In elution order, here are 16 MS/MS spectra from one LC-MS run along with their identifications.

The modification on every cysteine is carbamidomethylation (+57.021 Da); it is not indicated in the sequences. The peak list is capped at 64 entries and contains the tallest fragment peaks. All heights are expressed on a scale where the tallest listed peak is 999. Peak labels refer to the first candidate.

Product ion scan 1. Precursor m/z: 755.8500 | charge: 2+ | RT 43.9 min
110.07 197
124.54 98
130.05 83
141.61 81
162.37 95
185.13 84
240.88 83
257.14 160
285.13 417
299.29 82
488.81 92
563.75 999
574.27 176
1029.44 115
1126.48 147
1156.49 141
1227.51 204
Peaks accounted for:
574.27 → y5
1029.44 → y10
1126.48 → y11
563.75 → y11++
185.13 → b2
Sequences that fit:
  LAEAPPGEGDPCAAR (prob. 90%)
Protein: TPR_MLP1_2 domain-containing protein (npp-21, Q5WRT9); Residues: 1346-1360; Order taken from the database: L1-A2, E3-A4, P6-D10, P11-R15

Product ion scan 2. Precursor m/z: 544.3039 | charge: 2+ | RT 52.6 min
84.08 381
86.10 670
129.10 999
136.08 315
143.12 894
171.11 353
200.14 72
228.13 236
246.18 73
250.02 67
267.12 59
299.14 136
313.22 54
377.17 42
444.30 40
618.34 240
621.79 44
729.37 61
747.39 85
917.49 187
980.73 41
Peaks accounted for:
618.34 → y6
747.39 → y7
917.49 → y9
171.11 → b2
228.13 → b3
129.10 → y1-H2O
729.37 → y7-H2O
143.12 → a2
200.14 → a3
84.08 → imm. K-NH3
86.10 → imm. L/I
Sequences that fit:
  AVGIEPSISSK (prob. 90%)
Protein: Peptidase S9 prolyl oligopeptidase catalytic domain-containing protein (dpf-4, Q19086); Residues: 625-635; Order taken from the database: A1-V2, P6-K11

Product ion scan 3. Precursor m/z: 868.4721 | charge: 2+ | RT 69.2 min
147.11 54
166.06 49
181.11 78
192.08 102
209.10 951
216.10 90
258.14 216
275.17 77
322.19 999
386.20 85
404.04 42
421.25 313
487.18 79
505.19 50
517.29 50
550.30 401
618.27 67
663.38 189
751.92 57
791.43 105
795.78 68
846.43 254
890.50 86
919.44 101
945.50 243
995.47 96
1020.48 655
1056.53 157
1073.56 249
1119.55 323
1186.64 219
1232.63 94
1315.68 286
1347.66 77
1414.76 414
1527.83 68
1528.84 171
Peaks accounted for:
147.11 → y1
275.17 → y2
517.29 → y4
846.43 → y8
945.50 → y9
1073.56 → y10
1186.64 → y11
1315.68 → y12
1414.76 → y13
1527.83 → y14
209.10 → b2
322.19 → b3
421.25 → b4
550.30 → b5
663.38 → b6
791.43 → b7
890.50 → b8
258.14 → y2-NH3
386.20 → y3-H2O
1056.53 → y10-NH3
181.11 → a2
216.10 → internal GGT
Sequences that fit:
  AHLVEIQVNGGTIEQK (prob. 99%)
Protein: Large ribosomal subunit protein uL3 (rpl-3, P50880); Residues: 178-193; Order taken from the database: A1-H2, N9-T12, I13-E14

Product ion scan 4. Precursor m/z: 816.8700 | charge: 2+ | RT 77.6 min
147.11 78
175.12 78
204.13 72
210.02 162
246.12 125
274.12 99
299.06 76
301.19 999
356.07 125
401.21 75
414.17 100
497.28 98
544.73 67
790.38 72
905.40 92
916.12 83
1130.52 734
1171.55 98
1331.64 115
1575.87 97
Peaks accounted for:
175.12 → y1
790.38 → y6
905.40 → y7
1130.52 → y9
274.12 → b2
414.17 → b4-H2O
246.12 → a2
Sequences that fit:
  SWASAPQDEATWQR (prob. 90%)
Protein: FERM domain-containing protein (tln-1, G5EGK1); Residues: 1632-1645; Order taken from the database: S1-W2, A3-A5, P6-Q7, E9-Q13

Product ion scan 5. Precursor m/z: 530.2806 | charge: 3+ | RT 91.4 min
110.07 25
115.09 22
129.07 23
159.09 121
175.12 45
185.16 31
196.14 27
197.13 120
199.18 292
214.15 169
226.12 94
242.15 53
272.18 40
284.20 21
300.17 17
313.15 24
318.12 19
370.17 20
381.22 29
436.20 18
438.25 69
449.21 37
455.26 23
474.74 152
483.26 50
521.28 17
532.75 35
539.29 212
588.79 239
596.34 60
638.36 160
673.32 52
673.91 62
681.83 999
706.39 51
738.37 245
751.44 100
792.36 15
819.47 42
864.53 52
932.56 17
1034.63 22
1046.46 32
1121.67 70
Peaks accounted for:
175.12 → y1
436.20 → y3
792.36 → y6
474.74 → y7++
588.79 → y9++
681.83 → y10++
738.37 → y11++
318.12 → y2-NH3
1046.46 → y8-NH3
673.32 → y10-NH3++
199.18 → a2
272.18 → internal LW-CO
300.17 → internal LW
159.09 → imm. W
Sequences that fit:
  ILWIDRENLTCR (prob. 99%)
Protein: Alkyldihydroxyacetonephosphate synthase (ads-1, O45218); Residues: 195-206; Order taken from the database: I4-D5, E7-L9, T10-C11
Another precursor seems to contribute: QLPQSGLLLVTGPHK, charge 3, m/z 529.98; its peaks: b2 242.15, y3 381.22, y4 438.25, y5 539.29, y6 638.36, y7 751.44, y8 864.53, y10 1034.63, y11 1121.67

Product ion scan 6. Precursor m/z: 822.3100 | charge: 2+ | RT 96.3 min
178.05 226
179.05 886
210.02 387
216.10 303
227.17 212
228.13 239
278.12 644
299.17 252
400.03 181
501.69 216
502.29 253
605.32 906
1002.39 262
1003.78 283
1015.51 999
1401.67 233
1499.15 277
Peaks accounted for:
179.05 → y1
278.12 → y2
1002.39 → b8
501.69 → b8++
Sequences that fit:
  CHGLPCNYGFCVC (prob. 90%)
Protein: Chondroitin proteoglycan 3 (cpg-3, Q21771); Residues: 280-292; Order taken from the database: C1-Y8, G9-C11

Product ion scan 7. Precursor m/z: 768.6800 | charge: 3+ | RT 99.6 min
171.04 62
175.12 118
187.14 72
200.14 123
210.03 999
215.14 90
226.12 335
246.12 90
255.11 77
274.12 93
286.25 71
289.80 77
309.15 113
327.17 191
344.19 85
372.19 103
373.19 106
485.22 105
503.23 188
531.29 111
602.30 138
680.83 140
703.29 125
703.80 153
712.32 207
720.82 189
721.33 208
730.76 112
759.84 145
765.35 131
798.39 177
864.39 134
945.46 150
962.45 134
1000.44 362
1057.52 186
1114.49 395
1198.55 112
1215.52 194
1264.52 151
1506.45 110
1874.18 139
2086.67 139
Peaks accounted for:
798.39 → y7
1000.44 → y9
1114.49 → y10
1215.52 → y11
720.82 → y13++
372.19 → b5
503.23 → b6
602.30 → b7
864.39 → b9
712.32 → y13-NH3++
485.22 → b6-H2O
344.19 → a5
309.15 → internal PQT-H2O
327.17 → internal PQT
373.19 → internal FPQ
Sequences that fit:
  VGGSAMVDFPQTNSDACTYGVK (prob. 90%)
Protein: Putative protein heh-1 (heh-1, O17271); Residues: 81-102; Order taken from the database: V1-A5, D8-F9, P10-Q11, S14-D15, A16-K22

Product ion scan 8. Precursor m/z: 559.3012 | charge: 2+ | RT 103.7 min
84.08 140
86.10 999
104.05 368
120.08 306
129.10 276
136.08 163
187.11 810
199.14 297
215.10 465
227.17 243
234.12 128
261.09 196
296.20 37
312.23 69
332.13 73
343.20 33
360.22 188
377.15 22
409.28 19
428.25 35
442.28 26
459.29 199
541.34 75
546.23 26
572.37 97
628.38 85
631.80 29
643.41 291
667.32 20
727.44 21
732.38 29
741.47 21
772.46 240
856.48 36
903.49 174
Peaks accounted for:
360.22 → y3
459.29 → y4
572.37 → y5
643.41 → y6
772.46 → y7
903.49 → y8
215.10 → b2
546.23 → b5
129.10 → y1-H2O
343.20 → y3-NH3
187.11 → a2
261.09 → internal ME
332.13 → internal MEA
84.08 → imm. K-NH3
86.10 → imm. L/I
104.05 → imm. M
Sequences that fit:
  DVMEAIVNVK (prob. 99%)
Protein: Troponin I 2 (unc-27, Q9GYF1); Residues: 180-189; Order taken from the database: D1-V2, N8-K10

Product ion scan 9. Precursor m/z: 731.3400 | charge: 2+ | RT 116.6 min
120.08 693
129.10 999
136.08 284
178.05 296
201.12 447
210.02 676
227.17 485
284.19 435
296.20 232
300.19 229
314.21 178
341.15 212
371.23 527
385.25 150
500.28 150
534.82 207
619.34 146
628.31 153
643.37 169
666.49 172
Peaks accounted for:
227.17 → b2
314.21 → b3
371.23 → b4
500.28 → b5
296.20 → b3-H2O
Sequences that fit:
  LLSGEQCPEWSR (prob. 90%)
Protein: E3 ubiquitin-protein ligase hecd-1 (hecd-1, V6CLA2); Residues: 2527-2538; Order taken from the database: Q6-R12

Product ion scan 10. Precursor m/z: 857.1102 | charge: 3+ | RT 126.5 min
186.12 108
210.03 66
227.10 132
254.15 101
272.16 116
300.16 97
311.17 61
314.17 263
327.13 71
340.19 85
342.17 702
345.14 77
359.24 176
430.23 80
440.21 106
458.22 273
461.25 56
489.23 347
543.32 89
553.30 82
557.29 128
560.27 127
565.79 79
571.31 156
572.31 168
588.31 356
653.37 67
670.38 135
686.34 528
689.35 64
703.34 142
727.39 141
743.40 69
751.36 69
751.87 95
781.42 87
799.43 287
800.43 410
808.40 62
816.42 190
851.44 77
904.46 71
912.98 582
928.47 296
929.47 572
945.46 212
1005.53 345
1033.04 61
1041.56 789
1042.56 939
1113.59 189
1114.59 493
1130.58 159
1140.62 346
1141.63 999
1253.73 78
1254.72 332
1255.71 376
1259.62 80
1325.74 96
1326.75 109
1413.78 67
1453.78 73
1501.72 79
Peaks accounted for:
359.24 → y3
588.31 → y6
703.34 → y7
816.42 → y8
945.46 → y9
1130.58 → y11
565.79 → y11++
1259.62 → y12
1501.72 → y14
912.98 → y17++
1005.53 → y19++
1114.59 → y21++
743.40 → y21+++
342.17 → b3
489.23 → b4
560.27 → b5
904.46 → y17-NH3++
314.17 → a3
851.44 → parent-NH3+++
300.16 → internal DAL
Sequences that fit:
  [Acetyl]-ADLFAGKPLINQEGKELDGGDALR (prob. 99%)
Protein: Thioredoxin domain-containing protein (C35B1.5, O45060); Residues: 2-25; Order taken from the database: A1-L3, G6-K7, P8-I10, N11-Q12, G14-K15, G19-D21, A22-R24

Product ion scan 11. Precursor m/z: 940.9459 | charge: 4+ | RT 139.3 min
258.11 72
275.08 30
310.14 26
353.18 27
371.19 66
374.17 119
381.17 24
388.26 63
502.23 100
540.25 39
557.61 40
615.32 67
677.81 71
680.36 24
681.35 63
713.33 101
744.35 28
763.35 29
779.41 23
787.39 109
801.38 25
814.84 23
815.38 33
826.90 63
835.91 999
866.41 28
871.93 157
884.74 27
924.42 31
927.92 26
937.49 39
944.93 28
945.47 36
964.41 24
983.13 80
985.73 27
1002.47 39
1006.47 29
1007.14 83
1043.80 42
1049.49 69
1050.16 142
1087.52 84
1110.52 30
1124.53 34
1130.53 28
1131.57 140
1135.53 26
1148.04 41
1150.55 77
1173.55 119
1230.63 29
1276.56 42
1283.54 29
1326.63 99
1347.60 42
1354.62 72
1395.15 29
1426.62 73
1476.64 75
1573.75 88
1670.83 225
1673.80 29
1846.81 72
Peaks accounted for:
388.26 → y4
680.36 → y6
937.49 → y9
1131.57 → y11
1230.63 → y12
681.35 → y13++
1573.75 → y15
787.39 → y15++
1670.83 → y16
835.91 → y16++
557.61 → y16+++
1006.47 → y28+++
1049.49 → y29+++
374.17 → b3
502.23 → b4
615.32 → b5
744.35 → b6
1110.52 → b10
1354.62 → b12
826.90 → y16-H2O++
927.92 → b16-H2O++
258.11 → internal EQ
275.08 → internal CN
310.14 → internal PPD
353.18 → internal IEQ-H2O
371.19 → internal IEQ
381.17 → internal APPD
540.25 → internal PPDMV
Sequences that fit:
  MIEQLEAGTHPFIMCNFAPPDMVGHTGVYEAAVK (prob. 90%)
Protein: 2,3-bisphosphoglycerate-independent phosphoglycerate mutase (ipgm-1, G5EFZ1); Residues: 406-439; Order taken from the database: M1-E3, A7-H10, P11-F12, I13-A18, P20-D21, G24-H25, T26-V28, Y29-E30, A31-K34

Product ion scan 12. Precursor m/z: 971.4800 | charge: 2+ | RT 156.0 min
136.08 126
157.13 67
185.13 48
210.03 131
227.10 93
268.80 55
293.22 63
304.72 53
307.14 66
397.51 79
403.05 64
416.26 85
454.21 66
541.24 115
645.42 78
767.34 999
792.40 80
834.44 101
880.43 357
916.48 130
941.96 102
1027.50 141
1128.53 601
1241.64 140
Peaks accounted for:
307.14 → y2
454.21 → y3
541.24 → y4
767.34 → y6
880.43 → y7
1027.50 → y8
1128.53 → y9
1241.64 → y10
157.13 → internal AI-CO
185.13 → internal AI
227.10 → internal PE
Sequences that fit:
  LDLSSNAITFLPESFCK (prob. 99%)
Protein: Disease resistance R13L4/SHOC-2-like LRR domain-containing protein (CELE_F56A8.3, Q95ZS5); Residues: 43-59; Order taken from the database: L1-A7, P12-E13, C16-K17

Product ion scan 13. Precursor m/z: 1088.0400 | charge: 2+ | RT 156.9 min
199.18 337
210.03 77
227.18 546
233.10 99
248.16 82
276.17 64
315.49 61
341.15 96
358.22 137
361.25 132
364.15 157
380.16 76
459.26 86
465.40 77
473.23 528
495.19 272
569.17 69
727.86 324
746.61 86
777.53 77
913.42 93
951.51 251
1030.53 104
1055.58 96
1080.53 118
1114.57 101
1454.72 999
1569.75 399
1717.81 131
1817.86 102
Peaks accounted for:
248.16 → y2
361.25 → y3
951.51 → y8
1114.57 → y9
1454.72 → y12
727.86 → y12++
1569.75 → y13
1817.86 → y15
227.18 → b2
358.22 → b3
459.26 → b4
199.18 → a2
233.10 → internal MT
341.15 → internal PNE
364.15 → internal TFD
495.19 → internal MTFD
Sequences that fit:
  IIMTFDPNEYFTNEVITK (prob. 99%)
Protein: Suppressor of presenilin-2 (spr-2, Q18240); Residues: 123-140; Order taken from the database: P7-E9, F11-V15, T17-K18

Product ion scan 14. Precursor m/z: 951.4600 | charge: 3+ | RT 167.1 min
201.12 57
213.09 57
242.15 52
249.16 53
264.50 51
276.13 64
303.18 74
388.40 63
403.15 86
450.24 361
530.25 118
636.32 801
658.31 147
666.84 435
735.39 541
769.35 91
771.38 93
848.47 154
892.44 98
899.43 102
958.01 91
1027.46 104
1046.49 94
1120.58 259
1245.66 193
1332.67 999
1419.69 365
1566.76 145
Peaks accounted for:
303.18 → y2
450.24 → y3
636.32 → y4
735.39 → y5
848.47 → y6
1120.58 → y9
1332.67 → y11
666.84 → y11++
1419.69 → y12
1566.76 → y13
201.12 → b2
658.31 → y11-NH3++
1027.46 → b10-H2O
213.09 → internal PD
242.15 → internal LQ
276.13 → internal QF
403.15 → internal SEGE
Sequences that fit:
  ISEGEISAEELQFSPDGNTLVWFQR (prob. 90%)
Protein: acylaminoacyl-peptidase (dpf-5, Q9TYX1); Residues: 295-319; Order taken from the database: I1-S2, E3-Q12, P15-D16, G17-T19, Q24-R25

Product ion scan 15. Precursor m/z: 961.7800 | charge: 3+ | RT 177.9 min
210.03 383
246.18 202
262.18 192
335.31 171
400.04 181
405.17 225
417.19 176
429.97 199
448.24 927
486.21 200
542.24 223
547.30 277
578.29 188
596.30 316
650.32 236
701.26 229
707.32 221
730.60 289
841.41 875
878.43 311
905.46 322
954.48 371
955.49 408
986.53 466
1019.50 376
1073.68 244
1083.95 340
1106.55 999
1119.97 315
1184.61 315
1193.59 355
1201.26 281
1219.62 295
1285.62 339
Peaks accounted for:
246.18 → y2
448.24 → y4
547.30 → y5
905.46 → y8
1019.50 → y9
1106.55 → y10
1219.62 → y11
701.26 → b6-H2O
Sequences that fit:
  EMTNNEFATTFSGSFLSNWTAVSDVK (prob. 90%)
Protein: Probable enoyl-CoA hydratase, mitochondrial (ech-6, P34559); Residues: 100-125; Order taken from the database: E1-F15, W19-A21, S23-D24, V25-K26

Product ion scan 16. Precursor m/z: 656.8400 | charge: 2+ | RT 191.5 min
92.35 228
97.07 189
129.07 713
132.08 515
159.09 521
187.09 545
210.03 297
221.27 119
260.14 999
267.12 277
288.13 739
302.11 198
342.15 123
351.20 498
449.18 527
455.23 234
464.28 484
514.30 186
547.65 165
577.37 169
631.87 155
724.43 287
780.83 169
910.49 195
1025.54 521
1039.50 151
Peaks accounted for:
351.20 → y3
464.28 → y4
577.37 → y5
724.43 → y6
1025.54 → y8
288.13 → b2
260.14 → a2
302.11 → internal WD
449.18 → internal DWF
159.09 → imm. W
Sequences that fit:
  TWDWFLLFGK (prob. 99%)
Protein: Myosin-1 (myo-1, P02567); Residues: 833-842; Order taken from the database: T1-W2, D3-W4, F8-K10

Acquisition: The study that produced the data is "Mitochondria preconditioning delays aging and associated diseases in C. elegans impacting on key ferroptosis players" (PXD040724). Source organism: Caenorhabditis elegans. Experimental condition: material: whole worms; extract: tryptic digest of worm lysate. Digested with trypsin. The spectra were recorded on Q Exactive.